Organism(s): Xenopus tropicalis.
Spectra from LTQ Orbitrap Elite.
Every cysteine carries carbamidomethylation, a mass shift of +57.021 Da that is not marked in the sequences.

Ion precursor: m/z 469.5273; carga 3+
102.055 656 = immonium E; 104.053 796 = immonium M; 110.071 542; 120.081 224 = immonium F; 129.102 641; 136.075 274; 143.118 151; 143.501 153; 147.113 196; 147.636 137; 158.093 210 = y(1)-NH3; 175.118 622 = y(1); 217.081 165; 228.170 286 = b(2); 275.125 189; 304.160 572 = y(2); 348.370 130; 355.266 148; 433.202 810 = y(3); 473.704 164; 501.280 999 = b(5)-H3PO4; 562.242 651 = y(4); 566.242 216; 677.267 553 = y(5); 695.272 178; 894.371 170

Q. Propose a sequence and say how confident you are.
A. KVS[Phospho]FGMDEEER [99%]

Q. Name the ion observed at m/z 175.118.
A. Ion y(1) is the peak at m/z 175.118: the last residue (R), charge 1+.

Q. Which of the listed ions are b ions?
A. b2.